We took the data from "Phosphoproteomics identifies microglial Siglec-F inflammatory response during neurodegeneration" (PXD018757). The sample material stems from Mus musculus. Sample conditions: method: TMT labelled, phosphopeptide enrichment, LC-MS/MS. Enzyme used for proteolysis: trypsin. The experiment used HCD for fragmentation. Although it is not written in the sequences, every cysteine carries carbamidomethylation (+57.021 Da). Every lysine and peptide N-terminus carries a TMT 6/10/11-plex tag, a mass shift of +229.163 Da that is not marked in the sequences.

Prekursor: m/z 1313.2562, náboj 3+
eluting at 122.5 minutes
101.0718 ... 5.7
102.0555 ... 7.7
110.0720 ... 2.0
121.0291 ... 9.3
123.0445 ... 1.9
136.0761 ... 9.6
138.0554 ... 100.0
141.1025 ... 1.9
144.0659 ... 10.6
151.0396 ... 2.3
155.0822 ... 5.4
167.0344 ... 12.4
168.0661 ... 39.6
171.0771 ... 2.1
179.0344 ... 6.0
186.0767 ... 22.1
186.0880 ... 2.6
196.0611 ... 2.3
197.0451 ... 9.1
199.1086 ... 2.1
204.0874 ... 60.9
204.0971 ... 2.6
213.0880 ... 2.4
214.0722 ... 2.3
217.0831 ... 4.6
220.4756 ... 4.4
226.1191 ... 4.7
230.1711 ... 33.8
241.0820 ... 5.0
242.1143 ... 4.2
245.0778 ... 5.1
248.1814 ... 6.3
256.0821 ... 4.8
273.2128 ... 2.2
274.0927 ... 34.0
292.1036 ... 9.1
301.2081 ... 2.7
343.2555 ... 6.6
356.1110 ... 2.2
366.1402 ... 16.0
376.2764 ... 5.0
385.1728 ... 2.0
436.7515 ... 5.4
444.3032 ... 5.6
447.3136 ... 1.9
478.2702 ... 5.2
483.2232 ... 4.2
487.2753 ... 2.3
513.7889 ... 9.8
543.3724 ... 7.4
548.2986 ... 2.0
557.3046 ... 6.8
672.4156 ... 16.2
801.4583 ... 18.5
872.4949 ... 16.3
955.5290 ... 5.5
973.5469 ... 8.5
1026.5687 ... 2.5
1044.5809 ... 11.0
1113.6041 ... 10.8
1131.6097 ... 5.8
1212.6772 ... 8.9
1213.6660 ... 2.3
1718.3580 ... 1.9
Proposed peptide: QHRM[+15.9949]S[+79.9663]QEQWQQQQEEEDERETAALLEEAR, tentative
Neutral mass: 3936.747 Da
Assignments: immonium Q = 101.07 | immonium E = 102.06 | immonium H = 110.07 | y8++ = 436.75 | b2-NH3+ = 478.27 | b5++ = 483.22 | y9++ = 487.28 | y7+ = 801.46 | y8+ = 872.49 | y9-H2O+ = 955.53 | y9+ = 973.55